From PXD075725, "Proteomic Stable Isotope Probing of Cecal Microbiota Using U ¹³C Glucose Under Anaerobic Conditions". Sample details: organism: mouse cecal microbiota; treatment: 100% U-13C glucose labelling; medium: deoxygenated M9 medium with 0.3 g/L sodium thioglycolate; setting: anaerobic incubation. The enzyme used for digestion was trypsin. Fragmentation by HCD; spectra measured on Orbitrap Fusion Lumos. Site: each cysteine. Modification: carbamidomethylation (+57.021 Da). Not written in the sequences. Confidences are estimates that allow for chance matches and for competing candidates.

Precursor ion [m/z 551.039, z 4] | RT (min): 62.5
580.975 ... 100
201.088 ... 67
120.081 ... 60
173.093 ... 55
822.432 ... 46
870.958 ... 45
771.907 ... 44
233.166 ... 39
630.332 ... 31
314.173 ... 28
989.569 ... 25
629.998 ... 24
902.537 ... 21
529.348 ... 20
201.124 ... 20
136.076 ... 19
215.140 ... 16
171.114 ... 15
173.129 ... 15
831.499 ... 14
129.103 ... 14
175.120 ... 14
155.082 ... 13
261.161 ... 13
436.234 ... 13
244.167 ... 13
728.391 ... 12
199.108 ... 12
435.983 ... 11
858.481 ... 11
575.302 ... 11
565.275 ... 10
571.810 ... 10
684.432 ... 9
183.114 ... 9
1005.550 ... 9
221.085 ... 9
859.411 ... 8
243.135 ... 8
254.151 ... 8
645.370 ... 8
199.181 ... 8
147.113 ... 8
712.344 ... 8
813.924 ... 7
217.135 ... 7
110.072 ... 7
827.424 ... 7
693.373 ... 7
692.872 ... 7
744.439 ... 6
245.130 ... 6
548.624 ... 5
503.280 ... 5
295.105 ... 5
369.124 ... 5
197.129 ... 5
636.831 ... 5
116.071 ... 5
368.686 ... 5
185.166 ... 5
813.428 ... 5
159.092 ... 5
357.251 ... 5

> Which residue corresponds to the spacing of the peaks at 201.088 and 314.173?
That is a gap of 113.085, so it matches leucine or isoleucine (L/I) (residue mass 113.084).

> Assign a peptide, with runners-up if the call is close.
AEIFPTSALEHFNVDNLKR (99%)

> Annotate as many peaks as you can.
110.072 = Imm-H, 120.081 = Imm-F, 171.114 = internal PT-CO, 173.093 = a2, 175.120 = y1, 199.108 = internal PT, 201.088 = b2, 215.140 = internal EI-CO, 217.135 = internal FP-CO, 233.166 = internal IF-CO, 243.135 = internal EI, 245.130 = internal FP, 261.161 = internal IF, 314.173 = b3, 503.280 = y8++, 548.624 = y14+++, 571.810 = y9++, 580.975 = y15+++, 629.998 = y16+++, 630.332 = y16+++ isotope, 645.370 = y5, 692.872 = y11++, 693.373 = y11++ isotope, 728.391 = y12++, 744.439 = y6, 771.907 = y13++, 813.428 = y14-H2O++, 813.924 = y14-NH3++, 822.432 = y14++, 858.481 = y7, 870.958 = y15++, 1005.550 = y8
Likely also present: ISAFDVILPK [z=2] - 147.113 = y1, 201.124 = b2, 244.167 = y2, 357.251 = y3, 684.432 = y6, 831.499 = y7, 902.537 = y8, 989.569 = y9